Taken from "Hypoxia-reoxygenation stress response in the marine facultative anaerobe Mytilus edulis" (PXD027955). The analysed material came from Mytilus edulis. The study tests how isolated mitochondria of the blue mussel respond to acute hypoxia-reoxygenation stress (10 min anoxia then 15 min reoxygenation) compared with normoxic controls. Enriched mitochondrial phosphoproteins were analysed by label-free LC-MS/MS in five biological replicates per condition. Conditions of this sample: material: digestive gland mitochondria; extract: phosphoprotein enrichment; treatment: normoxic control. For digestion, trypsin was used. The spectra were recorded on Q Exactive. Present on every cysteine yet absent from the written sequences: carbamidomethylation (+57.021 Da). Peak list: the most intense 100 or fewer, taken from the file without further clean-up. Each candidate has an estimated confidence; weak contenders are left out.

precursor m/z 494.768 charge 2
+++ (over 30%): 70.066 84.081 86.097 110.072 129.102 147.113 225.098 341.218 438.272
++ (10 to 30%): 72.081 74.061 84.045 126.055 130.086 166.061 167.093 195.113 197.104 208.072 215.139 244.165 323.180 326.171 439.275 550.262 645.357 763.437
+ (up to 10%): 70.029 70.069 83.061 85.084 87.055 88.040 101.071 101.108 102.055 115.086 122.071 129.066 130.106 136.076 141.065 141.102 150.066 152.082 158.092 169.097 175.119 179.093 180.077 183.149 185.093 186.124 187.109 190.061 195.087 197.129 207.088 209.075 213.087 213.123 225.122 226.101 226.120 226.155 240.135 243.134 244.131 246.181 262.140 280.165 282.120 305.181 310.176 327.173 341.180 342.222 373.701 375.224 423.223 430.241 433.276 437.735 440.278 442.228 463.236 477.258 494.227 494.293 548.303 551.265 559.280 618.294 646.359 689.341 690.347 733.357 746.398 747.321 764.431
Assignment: ELTPDKTGK
Posterior probability: 0.99
Modifications: none
Theoretical neutral mass: 987.5237 Da
Intensity explained: 41%
Bonds covered: 7 of 8
Source protein: LIM zinc-binding domain-containing protein (MEDL_68102, A0A8S3VFX6)
Location: 293-301
Taxon: Mytilus edulis
Measured neutral mass: 987.521 Da
Peak assignments: 70.066 imm. P, 74.061 imm. T, 84.045 imm. E-H2O, 84.081 imm. K-NH3, 85.084 imm. K-NH3 isotope, 86.097 imm. L/I, 88.040 imm. D, 101.108 imm. K, 102.055 a1+, 129.102 y1-H2O+, 130.086 y1-NH3+, 130.106 y1-H2O+ isotope, 147.113 y1+, 186.124 y2-H2O+, 187.109 y2-NH3+, 215.139 a2+, 225.122 b2-H2O+, 243.134 b2+, 305.181 y3+, 323.180 y6++, 326.171 b3-H2O+, 327.173 b3-H2O+ isotope, 341.180 int. PDK, 373.701 y7++, 423.223 b4-H2O+, 430.241 y8++, 433.276 y4+, 442.228 int. TPDK, 548.303 y5+, 645.357 y6+, 646.359 y6+ isotope, 746.398 y7+